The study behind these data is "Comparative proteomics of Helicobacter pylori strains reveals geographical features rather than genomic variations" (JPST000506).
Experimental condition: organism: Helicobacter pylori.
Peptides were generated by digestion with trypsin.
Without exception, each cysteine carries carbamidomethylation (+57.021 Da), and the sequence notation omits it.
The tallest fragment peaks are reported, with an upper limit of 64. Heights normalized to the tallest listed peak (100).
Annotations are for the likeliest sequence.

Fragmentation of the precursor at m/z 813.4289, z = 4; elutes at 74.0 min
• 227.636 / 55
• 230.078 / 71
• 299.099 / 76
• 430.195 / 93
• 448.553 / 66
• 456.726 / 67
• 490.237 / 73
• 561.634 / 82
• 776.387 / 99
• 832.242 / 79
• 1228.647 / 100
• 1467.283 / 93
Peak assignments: y6 = 776.387, y10 = 1228.647, b2 = 230.078, b4 = 430.195, b3-H2O = 299.099
Assignment: DNSIIFGHALSGNLHFVVTPILENETERK - 60% / something else - 40%